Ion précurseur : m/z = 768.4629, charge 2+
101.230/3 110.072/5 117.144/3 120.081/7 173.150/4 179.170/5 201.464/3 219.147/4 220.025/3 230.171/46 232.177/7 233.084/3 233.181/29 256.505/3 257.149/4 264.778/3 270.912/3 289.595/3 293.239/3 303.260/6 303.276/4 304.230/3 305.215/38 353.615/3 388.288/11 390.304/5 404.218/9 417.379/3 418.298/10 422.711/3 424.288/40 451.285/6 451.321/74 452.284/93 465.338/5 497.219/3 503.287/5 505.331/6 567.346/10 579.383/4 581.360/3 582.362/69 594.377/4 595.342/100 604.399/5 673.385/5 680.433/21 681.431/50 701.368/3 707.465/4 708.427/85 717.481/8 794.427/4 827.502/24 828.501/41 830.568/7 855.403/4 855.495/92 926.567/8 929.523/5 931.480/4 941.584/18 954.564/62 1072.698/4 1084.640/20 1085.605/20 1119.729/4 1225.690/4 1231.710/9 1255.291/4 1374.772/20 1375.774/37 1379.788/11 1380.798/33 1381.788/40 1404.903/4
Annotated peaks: 451.321 = y1 +K(tmtpro); 582.362 = y2 +M; 681.431 = y3 +V; 828.501 = y4 +F; 941.584 = y5 +L; 1084.640 = y6 +E(me); 452.284 = b1 +(tmtpro)-F; 595.342 = b2 +E(me); 708.427 = b3 +L; 855.495 = b4 +F; 954.564 = b5 +V; 1085.605 = b6 +M; 424.288 = a1; 567.346 = a2; 680.433 = a3; 827.502 = a4; 926.567 = a5; 257.149 = int(E(me)L); 404.218 = int(E(me)LF); 503.287 = int(E(me)LFV); 120.081 = immonium F; 305.215 = cleaved tag
Possible peptides:
1. (tmtpro)-FE(me)LFVMK(tmtpro) (strong)
Formula: C62[13C]14H120N10[15N]4O16S
Precursor error: +2.2 ppm
Intensity explained: 67%
Bonds covered: 6 of 6
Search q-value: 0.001
Protein: Lysine--tRNA ligase (KARS1, Q15046)
Measured neutral mass: 1534.911 Da
Stretches of unproven order: none

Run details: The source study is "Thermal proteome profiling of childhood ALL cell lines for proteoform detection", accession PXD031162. The biological source of the sample is Homo sapiens. Recorded for this sample: material: cells; health: childhood B cell precursor acute lymphoblastic leukemia; extract: soluble protein after heat treatment; fraction: 56. Proteolysis was carried out with trypsin. Acquisition: HCD on Q Exactive HF.